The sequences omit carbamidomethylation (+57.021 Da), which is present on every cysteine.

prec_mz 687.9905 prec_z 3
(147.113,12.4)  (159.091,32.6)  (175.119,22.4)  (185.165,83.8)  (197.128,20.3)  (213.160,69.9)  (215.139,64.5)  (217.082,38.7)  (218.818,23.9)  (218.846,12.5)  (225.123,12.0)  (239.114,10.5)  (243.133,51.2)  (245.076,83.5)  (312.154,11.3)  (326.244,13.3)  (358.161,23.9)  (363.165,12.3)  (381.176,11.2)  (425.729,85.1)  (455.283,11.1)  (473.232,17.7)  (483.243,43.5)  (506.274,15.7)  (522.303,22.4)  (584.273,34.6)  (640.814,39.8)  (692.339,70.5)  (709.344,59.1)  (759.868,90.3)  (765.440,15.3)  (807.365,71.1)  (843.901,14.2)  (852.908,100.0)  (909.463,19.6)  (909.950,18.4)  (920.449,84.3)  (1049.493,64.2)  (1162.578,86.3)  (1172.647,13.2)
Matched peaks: W immonium (159.09), y1+ (175.12), int. EI-CO (215.14), a2+ (217.08), int. EI-H2O (225.12), int. TH (239.11), int. EI (243.13), b2+ (245.08), b3+ (358.16), y7++ (425.73), y8++ (483.24), y4+ (522.30), y10++ (584.27), y11++ (640.81), y12++ (709.34), y13++ (759.87), y14-H2O++ (843.90), y14++ (852.91)
Peptide call: DEIWTHISDDGRDFISR
Reliability: 0.99
Also possible: none
PTMs: none
Precursor error: -2.7 ppm
Bond coverage: 10 of 16
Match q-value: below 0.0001
Source protein: Protein Obscurin (Obsc, A8DYP0)
Location: 3403-3419
Protein's organism: Drosophila melanogaster
Precursor neutral mass: 2060.950 Da
Stretches of unproven order: D1-E2, S8-D9, G11-D13, F14-S16
Probable second peptide in the scan: LVLELDGETVMR, 2+, precursor 687.87. Ions: b2+ (213.16), b3+ (326.24), b4+ (455.28), y4+ (506.27), y6+ (692.34), y7+ (807.37), y8+ (920.45), y9+ (1049.49), y10+ (1162.58)

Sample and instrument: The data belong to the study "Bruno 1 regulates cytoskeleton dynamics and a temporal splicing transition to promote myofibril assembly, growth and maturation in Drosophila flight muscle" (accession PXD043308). The sample is from Drosophila melanogaster. The peptides result from digestion with trypsin. Instrument: Q Exactive HF (fragmentation by HCD).